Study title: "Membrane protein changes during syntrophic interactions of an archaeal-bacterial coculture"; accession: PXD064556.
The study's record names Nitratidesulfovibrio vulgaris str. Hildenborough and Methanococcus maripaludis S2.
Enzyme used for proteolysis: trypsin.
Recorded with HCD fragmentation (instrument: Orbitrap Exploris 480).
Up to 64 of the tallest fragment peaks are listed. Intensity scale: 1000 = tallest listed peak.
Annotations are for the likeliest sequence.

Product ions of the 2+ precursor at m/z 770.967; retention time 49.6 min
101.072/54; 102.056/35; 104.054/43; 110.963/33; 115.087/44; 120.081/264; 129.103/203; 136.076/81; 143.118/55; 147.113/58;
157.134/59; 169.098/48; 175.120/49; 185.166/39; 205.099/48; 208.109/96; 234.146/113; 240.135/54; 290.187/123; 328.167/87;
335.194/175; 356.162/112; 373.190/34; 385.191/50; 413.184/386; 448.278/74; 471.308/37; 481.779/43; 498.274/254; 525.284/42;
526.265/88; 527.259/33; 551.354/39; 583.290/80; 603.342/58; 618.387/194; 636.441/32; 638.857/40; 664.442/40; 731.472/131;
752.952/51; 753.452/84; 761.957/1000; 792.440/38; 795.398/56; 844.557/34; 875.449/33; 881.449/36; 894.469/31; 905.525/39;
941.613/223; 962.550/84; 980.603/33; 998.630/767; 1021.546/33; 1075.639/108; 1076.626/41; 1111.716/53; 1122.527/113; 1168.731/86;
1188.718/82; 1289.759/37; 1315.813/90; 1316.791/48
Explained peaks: 147.113: y1 +K; 234.146: y2 +S; 335.194: y3 +T; 448.278: y4 +I; 618.387: y6 +GL; 731.472: y7 +I; 844.557: y8 +I; 941.613: y9 +P; 471.308: y9^2; 998.630: y10 +G; 1111.716: y11 +I; 1168.731: y12 +G; 1315.813: y13 +F; 373.190: b3 +QPF; 129.103: y1-H2O; 208.109: b2-H2O; 356.162: b3-NH3; 413.184: b4-NH3; 525.284: b5-H2O; 526.265: b5-NH3; 583.290: b6-NH3; 792.440: b8-H2O; 905.525: b9-H2O; 962.550: b10-H2O; 1075.639: b11-H2O; 1076.626: b11-NH3; 1188.718: b12-H2O; 1289.759: b13-H2O; 101.072: a1; 761.957: parent-H2O^2; 205.099: internal FG; 120.081: F immonium
Proposed sequence: QPFGIGPIIGLITSK
Confidence: near certain
Monoisotopic mass: 1539.9025 Da
Share of listed intensity explained: 72%
Bond coverage: 12 of 14
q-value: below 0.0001
Protein: A-type ATP synthase subunit C (atpC, Q6LYE9)
Position in protein: 348-362
Neutral mass: 1539.919 Da
Order not fixed by the main ion series: Q1-P2, G10-L11